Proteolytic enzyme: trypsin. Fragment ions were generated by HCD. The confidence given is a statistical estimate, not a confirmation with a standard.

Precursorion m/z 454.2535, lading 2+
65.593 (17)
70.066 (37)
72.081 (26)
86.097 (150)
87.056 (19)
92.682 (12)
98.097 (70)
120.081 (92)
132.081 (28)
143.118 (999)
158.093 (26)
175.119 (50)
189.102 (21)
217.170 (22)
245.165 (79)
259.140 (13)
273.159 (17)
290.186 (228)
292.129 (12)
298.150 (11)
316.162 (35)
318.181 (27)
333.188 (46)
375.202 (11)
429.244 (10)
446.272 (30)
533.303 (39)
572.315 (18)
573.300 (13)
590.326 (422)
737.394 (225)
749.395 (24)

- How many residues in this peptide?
  A total of 8 residues.

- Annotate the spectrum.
  y1 +R = 175.119, y3 +GT = 333.188, y4 +I = 446.272, y5 +S = 533.303, y6 +G = 590.326, y7 +F = 737.394, b2 +(cam)-LF = 318.181, b3 +G = 375.202, y1-NH3 = 158.093, y2-NH3 = 259.140, y3-NH3 = 316.162, y4-NH3 = 429.244, y6-H2O = 572.315, y6-NH3 = 573.300, a1 = 143.118, a2 = 290.186, internal-FGS = 292.129, imm(L/I) = 86.097, imm(F) = 120.081

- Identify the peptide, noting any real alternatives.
  (cam)-LFGSIGTR 0.85

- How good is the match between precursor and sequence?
  Expected m/z 454.2534; deviation +0.1 ppm.

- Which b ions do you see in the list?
  b2 and b3.

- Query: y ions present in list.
  y1, y3, y4, y5, y6 and y7.